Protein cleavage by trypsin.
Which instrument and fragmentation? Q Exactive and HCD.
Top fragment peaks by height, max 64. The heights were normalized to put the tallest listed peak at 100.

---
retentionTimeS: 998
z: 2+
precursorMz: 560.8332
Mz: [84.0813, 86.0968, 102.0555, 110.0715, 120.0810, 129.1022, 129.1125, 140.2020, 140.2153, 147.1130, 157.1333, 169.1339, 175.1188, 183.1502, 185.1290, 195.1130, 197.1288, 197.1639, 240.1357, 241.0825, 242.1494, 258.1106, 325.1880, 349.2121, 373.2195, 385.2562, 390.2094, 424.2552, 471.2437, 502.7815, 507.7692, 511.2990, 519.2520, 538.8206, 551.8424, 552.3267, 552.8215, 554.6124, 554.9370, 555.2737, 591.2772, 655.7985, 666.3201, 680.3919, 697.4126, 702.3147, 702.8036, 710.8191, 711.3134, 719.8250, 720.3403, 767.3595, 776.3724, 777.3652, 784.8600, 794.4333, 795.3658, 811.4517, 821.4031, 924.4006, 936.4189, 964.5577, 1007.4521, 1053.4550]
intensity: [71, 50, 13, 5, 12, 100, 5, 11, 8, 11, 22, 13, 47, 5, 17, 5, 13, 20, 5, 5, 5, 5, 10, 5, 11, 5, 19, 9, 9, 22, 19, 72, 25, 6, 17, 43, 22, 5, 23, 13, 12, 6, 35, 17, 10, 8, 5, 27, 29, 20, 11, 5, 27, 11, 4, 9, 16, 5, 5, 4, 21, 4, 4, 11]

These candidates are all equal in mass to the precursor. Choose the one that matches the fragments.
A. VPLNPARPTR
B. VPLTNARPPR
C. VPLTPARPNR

VPLNPARPTR (A).

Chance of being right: 99%
Explained peaks: 86.10 (L/I immonium), 129.11 (R immonium), 169.13 (a2), 175.12 (y1), 197.13 (b2), 325.19 (internal-PLN), 349.21 (y6^2), 373.22 (y3), 424.26 (b4), 502.78 (y9-17^2), 511.30 (y9^2), 697.41 (y6), 794.43 (y7-17), 811.45 (y7)